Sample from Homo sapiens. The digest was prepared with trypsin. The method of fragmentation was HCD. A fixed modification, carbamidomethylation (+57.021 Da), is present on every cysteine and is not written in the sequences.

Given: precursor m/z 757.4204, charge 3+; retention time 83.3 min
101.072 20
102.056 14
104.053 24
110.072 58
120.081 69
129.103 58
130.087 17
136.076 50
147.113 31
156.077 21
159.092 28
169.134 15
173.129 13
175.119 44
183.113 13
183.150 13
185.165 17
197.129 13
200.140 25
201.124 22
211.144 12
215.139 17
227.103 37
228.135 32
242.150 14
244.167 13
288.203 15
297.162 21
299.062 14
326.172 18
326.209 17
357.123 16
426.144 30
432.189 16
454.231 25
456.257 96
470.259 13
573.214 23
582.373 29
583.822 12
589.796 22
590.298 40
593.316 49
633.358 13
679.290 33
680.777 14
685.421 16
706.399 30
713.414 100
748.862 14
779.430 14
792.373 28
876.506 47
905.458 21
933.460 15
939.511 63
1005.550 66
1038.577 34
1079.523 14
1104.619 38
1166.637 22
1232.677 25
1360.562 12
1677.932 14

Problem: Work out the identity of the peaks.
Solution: imm(Q) (101.07), imm(E) (102.06), imm(M) (104.05), imm(H) (110.07), y1 (175.12), internal-VQ-CO (200.14), internal-PE (227.10), internal-VQ (228.14), internal-LAG (242.15), y5++ (297.16), internal-PEV (326.17), internal-PEVQ (454.23), y4 (456.26), b9++ (470.26), b6 (582.37), b11++ (583.82), y5 (593.32), b12++ (633.36), a7 (685.42), y6 (706.40), b7 (713.41), y14++ (779.43), y8 (876.51), b9 (939.51), y9 (1005.55), b10 (1038.58), y10 (1104.62), b11 (1166.64), y11 (1232.68), b16 (1677.93)

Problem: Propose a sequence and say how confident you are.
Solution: RALAGLMPEVQVEGLLHPSPR
Probability: 99%

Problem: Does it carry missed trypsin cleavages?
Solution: 1 found, after R1.

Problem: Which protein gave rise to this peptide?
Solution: Single-strand selective monofunctional uracil DNA glycosylase (SMUG1, Q53HV7), residues 223 to 243.